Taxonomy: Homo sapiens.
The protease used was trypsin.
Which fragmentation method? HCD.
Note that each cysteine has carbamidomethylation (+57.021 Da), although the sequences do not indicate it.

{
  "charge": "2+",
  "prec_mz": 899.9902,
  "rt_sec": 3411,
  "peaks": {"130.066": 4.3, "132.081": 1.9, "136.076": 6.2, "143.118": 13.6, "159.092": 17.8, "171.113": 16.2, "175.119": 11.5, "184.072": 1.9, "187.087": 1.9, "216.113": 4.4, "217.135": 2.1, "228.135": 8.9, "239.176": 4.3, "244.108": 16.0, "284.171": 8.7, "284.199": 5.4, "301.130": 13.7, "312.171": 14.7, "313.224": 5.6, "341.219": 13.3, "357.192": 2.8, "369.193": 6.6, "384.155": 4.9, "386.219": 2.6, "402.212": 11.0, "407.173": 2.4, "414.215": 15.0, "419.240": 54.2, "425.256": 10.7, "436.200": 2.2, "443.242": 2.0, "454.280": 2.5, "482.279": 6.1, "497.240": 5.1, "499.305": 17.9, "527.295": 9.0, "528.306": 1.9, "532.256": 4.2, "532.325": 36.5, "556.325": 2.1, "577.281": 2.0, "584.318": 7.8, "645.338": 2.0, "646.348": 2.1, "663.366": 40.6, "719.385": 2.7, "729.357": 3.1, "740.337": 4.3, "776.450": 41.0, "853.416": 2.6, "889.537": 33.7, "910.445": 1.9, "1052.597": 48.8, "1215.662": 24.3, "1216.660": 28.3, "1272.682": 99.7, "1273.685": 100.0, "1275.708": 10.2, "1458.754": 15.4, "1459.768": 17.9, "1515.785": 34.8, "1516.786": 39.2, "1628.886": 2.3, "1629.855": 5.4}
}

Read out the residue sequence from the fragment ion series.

In neutral form, the 2+ precursor at m/z 899.9902 has a mass of 1797.966 Da.

Here is the y series, read from the C-terminus and starting from water plus a proton (19.018):
y1 175.119: +156.101 = R
y3 419.240: +244.121 = a gap that fits F + P, or L/I + M (order open)
y4 532.325: +113.085 = L/I
y5 663.366: +131.041 = M
y6 776.450: +113.084 = L/I
y7 889.537: +113.087 = L/I
y8 1052.597: +163.060 = Y
y9 1215.662: +163.065 = Y
y10 1272.682: +57.020 = G
y11 1458.754: +186.072 = W
y12 1515.785: +57.031 = G
Subtract the last y ion from the whole peptide (MH+): 283.19 = a stretch of undetermined residues

b ions: N-terminus first, starting mass one proton (1.007):
b2 171.113: +170.106 = a gap that fits A + V, or G + L/I (order open)
b3 284.199: +113.086 = L/I
b4 341.219: +57.020 = G
b5 527.295: +186.076 = W
b6 584.318: +57.023 = G
b8 910.445: +326.127 = possibly Y + Y

These singly charged ions give only part of the sequence: <gap 170.106>LGWGYYLLML<gap 244.121>R. I and L are not distinguished.

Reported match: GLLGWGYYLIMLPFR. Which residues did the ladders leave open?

170.106 Da is GL, whose residues add up to 170.106.
244.121 Da is PF, whose residues add up to 244.121.
The peptide's calculated mass is 1797.964 Da.

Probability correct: 0.99
Fragment matches: 175.119: y1 +R, 419.240: y3 +PF, 532.325: y4 +L, 663.366: y5 +M, 776.450: y6 +I, 889.537: y7 +L, 1052.597: y8 +Y, 1215.662: y9 +Y, 1272.682: y10 +G, 1458.754: y11 +W, 1515.785: y12 +G, 171.113: b2 +GL, 284.199: b3 +L, 341.219: b4 +G, 527.295: b5 +W, 584.318: b6 +G, 910.445: b8 +YY, 402.212: y3-NH3, 143.118: a2, 313.224: a4, 499.305: a5, 556.325: a6, 216.113: GW-CO internal, 244.108: GW internal, 301.130: GWG internal, 357.192: LGW internal, 384.155: GYY internal, 407.173: WGY internal, 414.215: LGWG internal, 497.240: GYYL internal, 136.076: Imm-Y, 159.092: Imm-W, 1216.660: y9 isotope, 1273.685: y10 isotope, 1459.768: y11 isotope, 1516.786: y12 isotope